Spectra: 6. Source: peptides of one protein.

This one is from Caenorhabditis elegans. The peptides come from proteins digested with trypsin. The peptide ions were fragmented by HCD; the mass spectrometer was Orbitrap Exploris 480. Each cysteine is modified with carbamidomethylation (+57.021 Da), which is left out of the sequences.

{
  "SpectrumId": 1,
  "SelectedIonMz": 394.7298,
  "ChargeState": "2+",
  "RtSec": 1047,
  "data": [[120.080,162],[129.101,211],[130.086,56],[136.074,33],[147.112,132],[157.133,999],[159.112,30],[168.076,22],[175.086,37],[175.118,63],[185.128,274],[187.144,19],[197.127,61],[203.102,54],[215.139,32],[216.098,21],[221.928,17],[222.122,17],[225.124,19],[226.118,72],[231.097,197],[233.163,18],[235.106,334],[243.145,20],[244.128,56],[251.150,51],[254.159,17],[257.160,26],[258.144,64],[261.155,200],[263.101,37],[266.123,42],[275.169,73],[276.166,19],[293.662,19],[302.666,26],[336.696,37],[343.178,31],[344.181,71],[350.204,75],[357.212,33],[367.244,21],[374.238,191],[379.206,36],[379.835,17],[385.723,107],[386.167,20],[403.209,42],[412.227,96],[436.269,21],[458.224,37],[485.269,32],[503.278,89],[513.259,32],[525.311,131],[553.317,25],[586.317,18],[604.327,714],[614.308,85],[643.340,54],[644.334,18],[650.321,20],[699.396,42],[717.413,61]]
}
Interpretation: ALTELNK
Estimated probability: 0.99
Peak identities: 129.101 -> y1-18, 130.086 -> y1-17, 147.112 -> y1, 157.133 -> a2, 185.128 -> b2, 187.144 -> int. LT-28, 197.127 -> int. LT-18, 203.102 -> int. TE-28, 215.139 -> int. LT, 231.097 -> int. TE, 243.145 -> y2-18, 244.128 -> y2-17, 261.155 -> y2, 293.662 -> y5-18^2, 302.666 -> y5^2, 344.181 -> int. LTE, 350.204 -> y6-18^2, 357.212 -> y3-17, 374.238 -> y3, 385.723 -> p-18^2, 458.224 -> int. TELN, 485.269 -> y4-18, 503.278 -> y4, 586.317 -> y5-18, 604.327 -> y5, 699.396 -> y6-18, 717.413 -> y6

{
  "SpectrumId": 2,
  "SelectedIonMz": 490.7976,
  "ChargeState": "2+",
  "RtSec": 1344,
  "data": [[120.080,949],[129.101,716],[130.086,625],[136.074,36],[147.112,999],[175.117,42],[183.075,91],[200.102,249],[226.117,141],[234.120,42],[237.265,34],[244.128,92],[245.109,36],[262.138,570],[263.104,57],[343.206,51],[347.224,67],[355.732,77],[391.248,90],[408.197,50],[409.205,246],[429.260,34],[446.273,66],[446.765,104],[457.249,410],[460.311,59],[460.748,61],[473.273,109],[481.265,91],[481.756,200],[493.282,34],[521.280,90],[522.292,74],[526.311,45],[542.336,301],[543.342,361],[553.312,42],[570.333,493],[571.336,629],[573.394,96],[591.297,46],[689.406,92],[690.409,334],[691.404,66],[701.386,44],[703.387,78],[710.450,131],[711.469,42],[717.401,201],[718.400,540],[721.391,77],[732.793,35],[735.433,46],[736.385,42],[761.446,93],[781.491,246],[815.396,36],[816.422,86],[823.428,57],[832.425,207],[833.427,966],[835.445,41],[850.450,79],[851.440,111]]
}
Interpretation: AQAHILSIK
Estimated probability: 0.99
Peak identities: 129.101 -> y1-18, 130.086 -> y1-17, 147.112 -> y1, 183.075 -> b2-17, 200.102 -> b2, 347.224 -> y3, 355.732 -> y6^2, 391.248 -> y7^2, 408.197 -> b4, 446.273 -> y8-18^2, 446.765 -> y8-17^2, 460.311 -> y4, 493.282 -> a5, 521.280 -> b5, 573.394 -> y5, 703.387 -> b7-18, 710.450 -> y6, 721.391 -> b7, 781.491 -> y7

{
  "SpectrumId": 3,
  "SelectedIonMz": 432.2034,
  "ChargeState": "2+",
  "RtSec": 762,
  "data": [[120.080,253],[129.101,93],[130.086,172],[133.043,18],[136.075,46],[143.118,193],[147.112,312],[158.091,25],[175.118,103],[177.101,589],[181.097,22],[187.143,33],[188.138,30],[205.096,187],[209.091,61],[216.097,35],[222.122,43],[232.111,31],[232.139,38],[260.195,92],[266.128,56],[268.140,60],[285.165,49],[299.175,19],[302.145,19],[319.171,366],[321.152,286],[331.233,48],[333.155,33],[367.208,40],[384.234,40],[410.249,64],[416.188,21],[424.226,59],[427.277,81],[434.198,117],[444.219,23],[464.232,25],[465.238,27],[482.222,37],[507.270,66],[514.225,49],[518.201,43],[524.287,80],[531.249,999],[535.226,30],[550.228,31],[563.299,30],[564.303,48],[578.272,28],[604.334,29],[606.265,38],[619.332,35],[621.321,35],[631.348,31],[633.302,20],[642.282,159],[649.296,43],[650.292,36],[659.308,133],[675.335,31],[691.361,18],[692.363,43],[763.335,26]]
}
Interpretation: GFQPDSGR
Estimated probability: 0.99
Peak identities: 120.080 -> immonium F, 158.091 -> y1-17, 175.118 -> y1, 177.101 -> a2, 205.096 -> b2, 209.091 -> y4-17^2, 232.139 -> y2, 266.128 -> y5^2, 302.145 -> y3-17, 319.171 -> y3, 321.152 -> y6-18^2, 333.155 -> b3, 416.188 -> y4-18, 434.198 -> y4, 514.225 -> y5-17, 531.249 -> y5, 642.282 -> y6-17, 659.308 -> y6

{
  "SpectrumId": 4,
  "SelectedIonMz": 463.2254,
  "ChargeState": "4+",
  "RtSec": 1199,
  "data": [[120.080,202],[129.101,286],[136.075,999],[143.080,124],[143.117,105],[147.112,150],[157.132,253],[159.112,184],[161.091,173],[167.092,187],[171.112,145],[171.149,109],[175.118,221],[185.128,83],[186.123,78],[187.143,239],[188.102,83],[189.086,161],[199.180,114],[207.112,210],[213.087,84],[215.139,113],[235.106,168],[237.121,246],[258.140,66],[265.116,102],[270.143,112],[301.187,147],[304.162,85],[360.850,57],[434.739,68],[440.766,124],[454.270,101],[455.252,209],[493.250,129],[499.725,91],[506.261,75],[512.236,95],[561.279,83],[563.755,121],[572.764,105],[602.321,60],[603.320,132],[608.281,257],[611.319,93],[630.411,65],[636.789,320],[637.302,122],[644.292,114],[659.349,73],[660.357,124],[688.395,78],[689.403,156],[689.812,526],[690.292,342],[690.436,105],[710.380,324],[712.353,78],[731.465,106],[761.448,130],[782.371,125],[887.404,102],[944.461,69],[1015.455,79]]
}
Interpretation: TSVAIYAEQDKNSMHR
Estimated probability: 0.99
Peak identities: 136.075 -> immonium Y, 161.091 -> a2, 175.118 -> y1, 189.086 -> b2, 270.143 -> b3-18, 454.270 -> b5-18, 499.725 -> y8-17^2, 512.236 -> y4-18, 563.755 -> y9-18^2, 572.764 -> y9^2, 608.281 -> y10^2, 644.292 -> y5, 689.812 -> y11^2, 887.404 -> y7, 1015.455 -> y8

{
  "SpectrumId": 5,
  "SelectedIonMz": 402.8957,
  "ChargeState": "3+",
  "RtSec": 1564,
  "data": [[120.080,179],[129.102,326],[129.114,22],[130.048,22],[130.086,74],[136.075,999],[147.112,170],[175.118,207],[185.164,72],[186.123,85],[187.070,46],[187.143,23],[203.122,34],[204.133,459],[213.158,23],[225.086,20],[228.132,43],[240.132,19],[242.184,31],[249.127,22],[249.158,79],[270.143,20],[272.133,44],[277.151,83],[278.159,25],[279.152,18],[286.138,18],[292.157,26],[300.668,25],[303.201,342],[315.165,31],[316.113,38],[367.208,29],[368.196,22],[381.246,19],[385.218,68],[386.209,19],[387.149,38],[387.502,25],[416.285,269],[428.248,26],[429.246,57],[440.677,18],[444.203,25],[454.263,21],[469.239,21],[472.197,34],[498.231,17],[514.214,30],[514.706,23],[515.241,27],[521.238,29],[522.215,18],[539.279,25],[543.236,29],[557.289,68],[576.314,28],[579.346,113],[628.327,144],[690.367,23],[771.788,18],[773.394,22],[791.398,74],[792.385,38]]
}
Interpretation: LKADEAYLVGK
Estimated probability: 0.99
Peak identities: 129.102 -> y1-18, 130.086 -> y1-17, 136.075 -> immonium Y, 147.112 -> y1, 185.164 -> int. LV-28, 186.123 -> y2-18, 187.070 -> int. AD, 204.133 -> y2, 213.158 -> int. LV, 242.184 -> b2, 249.158 -> int. YL-28, 270.143 -> b5-18^2, 277.151 -> int. YL, 279.152 -> b5^2, 303.201 -> y3, 315.165 -> int. KAD, 316.113 -> int. ADE, 387.149 -> int. ADEA, 416.285 -> y4, 428.248 -> b4, 444.203 -> int. KADE, 539.279 -> b5-18, 557.289 -> b5, 579.346 -> y5, 628.327 -> b6

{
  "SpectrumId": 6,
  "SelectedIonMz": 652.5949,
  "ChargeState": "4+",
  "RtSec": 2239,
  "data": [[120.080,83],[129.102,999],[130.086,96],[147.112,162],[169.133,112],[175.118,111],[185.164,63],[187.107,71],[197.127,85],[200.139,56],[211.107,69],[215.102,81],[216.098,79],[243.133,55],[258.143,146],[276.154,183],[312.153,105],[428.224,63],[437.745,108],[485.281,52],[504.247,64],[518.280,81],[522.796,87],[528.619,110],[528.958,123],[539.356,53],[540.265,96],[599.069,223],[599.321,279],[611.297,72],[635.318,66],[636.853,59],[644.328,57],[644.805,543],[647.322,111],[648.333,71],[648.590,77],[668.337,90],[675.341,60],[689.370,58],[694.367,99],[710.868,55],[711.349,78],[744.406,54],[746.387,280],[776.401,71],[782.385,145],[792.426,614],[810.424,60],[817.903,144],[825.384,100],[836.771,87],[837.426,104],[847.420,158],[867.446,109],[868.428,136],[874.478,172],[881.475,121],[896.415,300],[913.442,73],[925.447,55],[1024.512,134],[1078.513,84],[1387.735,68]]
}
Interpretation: VDGRPGENAKPVDLDAVKVELEEK
Estimated probability: 0.99
Peak identities: 129.102 -> y1-18, 130.086 -> y1-17, 147.112 -> y1, 169.133 -> int. PV-28, 187.107 -> a2, 197.127 -> int. PV, 200.139 -> int. AK, 215.102 -> b2, 243.133 -> int. EL, 258.143 -> y2-18, 276.154 -> y2, 312.153 -> int. PVD, 428.224 -> b4, 437.745 -> y7^2, 504.247 -> b10-17^2, 518.280 -> y4, 522.796 -> y9^2, 528.619 -> y14^3, 528.958 -> y14^3 M+1, 540.265 -> int. PVDLD, 599.069 -> y22^4, 599.321 -> y22^4 M+1, 611.297 -> int. PVDLDA, 636.853 -> y11^2, 647.322 -> y5, 648.333 -> p-17^4, 648.590 -> p-17^4 M+1, 668.337 -> b13^2, 694.367 -> y12^2, 711.349 -> b7, 746.387 -> y6, 782.385 -> b15^2, 792.426 -> y14^2, 817.903 -> b16^2, 825.384 -> b8, 836.771 -> y23^3, 867.446 -> b17^2, 868.428 -> a9, 874.478 -> y7, 896.415 -> b9, 1024.512 -> b10, 1387.735 -> y12

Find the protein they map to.
Pyruvate carboxylase 1 (pyc-1, O17732).

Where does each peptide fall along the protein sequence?
ALTELNK (50-56), TSVAIYAEQDKNSMHR (57-72), LKADEAYLVGK (73-83), GFQPDSGR (381-388), AQAHILSIK (729-737), VDGRPGENAKPVDLDAVKVELEEK (970-993).

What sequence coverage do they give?
6% (75 of 1175 residues).